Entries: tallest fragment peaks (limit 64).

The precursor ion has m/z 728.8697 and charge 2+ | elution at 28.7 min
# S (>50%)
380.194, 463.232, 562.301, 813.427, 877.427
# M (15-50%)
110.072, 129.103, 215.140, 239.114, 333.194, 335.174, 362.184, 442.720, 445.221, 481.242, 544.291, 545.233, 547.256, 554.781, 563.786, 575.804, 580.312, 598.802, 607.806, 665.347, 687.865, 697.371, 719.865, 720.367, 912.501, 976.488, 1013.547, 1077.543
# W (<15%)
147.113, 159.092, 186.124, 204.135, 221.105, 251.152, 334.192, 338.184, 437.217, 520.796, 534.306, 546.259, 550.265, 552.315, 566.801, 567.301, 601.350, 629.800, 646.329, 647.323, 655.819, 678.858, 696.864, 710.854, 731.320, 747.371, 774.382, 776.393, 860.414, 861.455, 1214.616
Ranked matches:
- EIHTVPDM(ox)GKWK: 99%
Modifications: oxidation on M8 | Calculated monoisotopic mass: 1455.7180 Da | Explained intensity: 71% | Protein: Serine/threonine-protein phosphatase 2A activator (PTPA, Q15257) | Residues: 29-40 | Observed mass: 1455.725 Da | Stretches of unproven order: E1-I2, P6-D7, M8-K10
Fragment matches: 147.113: y1, 333.194: y2, 665.347: y5, 877.427: y7, 976.488: y8, 1077.543: y9, 607.806: y10²⁺, 380.194: b3, 481.242: b4, 580.312: b5, 655.819: b11²⁺, 129.103: y1-H2O, 601.350: y5-CH4SO, 813.427: y7-CH4SO, 912.501: y8-CH4SO, 1013.547: y9-CH4SO, 575.804: y10-CH4SO²⁺, 598.802: y10-H2O²⁺, 362.184: b3-H2O, 463.232: b4-H2O, 562.301: b5-H2O, 774.382: b7-H2O, 215.140: a2, 552.315: a5, 719.865: prec-H2O²⁺, 186.124: GK internal, 221.105: HT-H2O internal, 239.114: HT internal, 251.152: IH internal, 338.184: HTV internal, 731.320: PDM(ox)GKW internal, 110.072: H immonium, 159.092: W immonium, 720.367: prec-H2O²⁺ M+1

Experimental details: Species sampled: Homo sapiens. The protease here was trypsin. The peptide ions were fragmented by HCD.